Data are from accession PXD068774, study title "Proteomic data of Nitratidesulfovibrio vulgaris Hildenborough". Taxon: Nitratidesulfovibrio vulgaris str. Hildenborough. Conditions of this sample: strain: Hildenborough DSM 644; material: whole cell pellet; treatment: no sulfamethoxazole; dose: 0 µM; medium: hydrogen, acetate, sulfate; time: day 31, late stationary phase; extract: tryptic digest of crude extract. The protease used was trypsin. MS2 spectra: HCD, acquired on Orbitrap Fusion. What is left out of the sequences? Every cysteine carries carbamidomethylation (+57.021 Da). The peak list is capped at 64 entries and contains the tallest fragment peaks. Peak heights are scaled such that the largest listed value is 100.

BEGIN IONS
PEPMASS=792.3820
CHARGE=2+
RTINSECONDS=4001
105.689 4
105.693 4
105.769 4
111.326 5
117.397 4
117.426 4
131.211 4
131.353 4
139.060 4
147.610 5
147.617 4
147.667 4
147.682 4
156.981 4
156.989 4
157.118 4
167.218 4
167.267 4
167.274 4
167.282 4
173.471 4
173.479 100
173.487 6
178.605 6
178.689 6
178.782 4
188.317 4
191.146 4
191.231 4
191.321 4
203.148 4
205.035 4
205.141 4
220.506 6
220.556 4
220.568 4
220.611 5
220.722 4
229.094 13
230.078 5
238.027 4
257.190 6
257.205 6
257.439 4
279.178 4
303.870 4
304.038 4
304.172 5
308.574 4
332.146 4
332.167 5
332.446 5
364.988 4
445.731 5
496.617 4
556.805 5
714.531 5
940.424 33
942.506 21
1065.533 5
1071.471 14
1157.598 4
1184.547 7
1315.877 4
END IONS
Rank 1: QTGLLMPEYGMSTR 0.60
Matched peaks: {"y8": 940.424, "y9": 1071.471, "y10": 1184.547}